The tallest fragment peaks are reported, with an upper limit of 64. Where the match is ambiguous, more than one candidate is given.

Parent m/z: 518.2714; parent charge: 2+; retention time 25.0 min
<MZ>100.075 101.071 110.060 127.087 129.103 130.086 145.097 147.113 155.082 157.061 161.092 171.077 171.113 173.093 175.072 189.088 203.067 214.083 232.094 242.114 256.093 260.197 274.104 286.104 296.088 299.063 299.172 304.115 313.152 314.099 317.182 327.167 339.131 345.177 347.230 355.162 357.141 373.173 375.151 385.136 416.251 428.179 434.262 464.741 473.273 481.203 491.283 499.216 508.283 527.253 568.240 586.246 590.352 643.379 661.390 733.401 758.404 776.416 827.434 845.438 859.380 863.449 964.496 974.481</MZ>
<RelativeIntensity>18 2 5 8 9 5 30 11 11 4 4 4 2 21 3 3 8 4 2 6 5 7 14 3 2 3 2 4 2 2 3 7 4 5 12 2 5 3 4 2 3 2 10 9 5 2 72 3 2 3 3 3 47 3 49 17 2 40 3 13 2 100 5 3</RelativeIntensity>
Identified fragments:
m/z 147.113: y1+ +K
m/z 260.197: y2+ +L
m/z 347.230: y3+ +S
m/z 434.262: y4+ +S
m/z 491.283: y5+ +G
m/z 590.352: y6+ +V
m/z 661.390: y7+ +A
m/z 776.416: y8+ +D
m/z 863.449: y9+ +S
m/z 964.496: y10+ +T
m/z 173.093: b2+ +AT
m/z 375.151: b4+ +SD
m/z 129.103: y1-H2O+
m/z 130.086: y1-NH3+
m/z 416.251: y4-H2O+
m/z 473.273: y5-H2O+
m/z 643.379: y7-H2O+
m/z 758.404: y8-H2O+
m/z 845.438: y9-H2O+
m/z 155.082: b2-H2O+
m/z 242.114: b3-H2O+
m/z 357.141: b4-H2O+
m/z 428.179: b5-H2O+
m/z 145.097: a2+
m/z 157.061: SS-H2O internal
m/z 161.092: TS-CO internal
m/z 171.077: TS-H2O internal
m/z 171.113: AV internal
m/z 175.072: SS internal
m/z 189.088: TS internal
m/z 203.067: SD internal
m/z 214.083: GSS-H2O internal
m/z 232.094: GSS internal
m/z 256.093: SDA-H2O internal
m/z 274.104: SDA internal
m/z 286.104: TSD-H2O internal
m/z 304.115: TSD internal
m/z 345.177: GSSL internal
m/z 373.173: SDAV internal
Sequence: ATSDAVGSSLK [0.99]
Monoisotopic mass: 1034.5244 Da | Precursor mass error: +3.7 ppm | Explained intensity: 83% | Cleavages seen: 10 of 10 | Measured neutral mass: 1034.528 Da

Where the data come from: The specimen is from Homo sapiens. No digest: the peptides were measured without adding a protease. Acquisition instrument: Orbitrap Fusion.